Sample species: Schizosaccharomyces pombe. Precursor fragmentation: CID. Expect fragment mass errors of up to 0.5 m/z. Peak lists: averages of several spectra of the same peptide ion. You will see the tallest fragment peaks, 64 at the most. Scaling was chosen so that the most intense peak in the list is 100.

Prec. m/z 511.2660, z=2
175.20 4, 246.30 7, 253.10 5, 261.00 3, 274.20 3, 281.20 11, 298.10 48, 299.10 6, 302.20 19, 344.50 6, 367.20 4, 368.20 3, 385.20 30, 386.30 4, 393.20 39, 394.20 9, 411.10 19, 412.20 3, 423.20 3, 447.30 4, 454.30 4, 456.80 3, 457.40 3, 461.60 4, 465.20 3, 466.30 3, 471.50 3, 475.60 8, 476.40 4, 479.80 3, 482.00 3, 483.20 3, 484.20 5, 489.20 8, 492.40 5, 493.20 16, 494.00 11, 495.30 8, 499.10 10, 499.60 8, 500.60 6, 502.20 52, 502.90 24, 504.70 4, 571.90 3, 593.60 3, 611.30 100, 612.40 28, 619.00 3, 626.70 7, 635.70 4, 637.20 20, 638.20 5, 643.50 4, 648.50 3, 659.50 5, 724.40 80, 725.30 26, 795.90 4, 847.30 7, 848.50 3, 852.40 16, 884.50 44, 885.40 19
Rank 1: HC[Carbamidomethyl]LPEPLR
Confidence in the match: very strong, 99%
Modifications: carbamidomethylation on C2
Monoisotopic mass: 1020.5175 Da
Share of listed intensity explained: 66%
From protein: Cell differentiation protein rcd1 (rcd1, Q92368)
Species: Schizosaccharomyces pombe
Peak annotations:
| m/z | ion |
|---|---|
| 175.20 | y1 +R |
| 385.20 | y3 +PL |
| 611.30 | y5 +PE |
| 724.40 | y6 +L |
| 884.50 | y7 +C[Carbamidomethyl] |
| 298.10 | b2 +HC[Carbamidomethyl] |
| 411.10 | b3 +L |
| 637.20 | b5 +PE |
| 847.30 | b7 +PL |
| 367.20 | y3-H2O |
| 393.20 | b3-H2O |
| 502.20 | p-H2O++ |
| 386.30 | y3 iso1 |
| 394.20 | b3-H2O iso1 |
| 412.20 | b3 iso1 |
| 612.40 | y5 iso1 |
| 638.20 | b5 iso1 |
| 725.30 | y6 iso1 |
| 885.40 | y7 iso1 |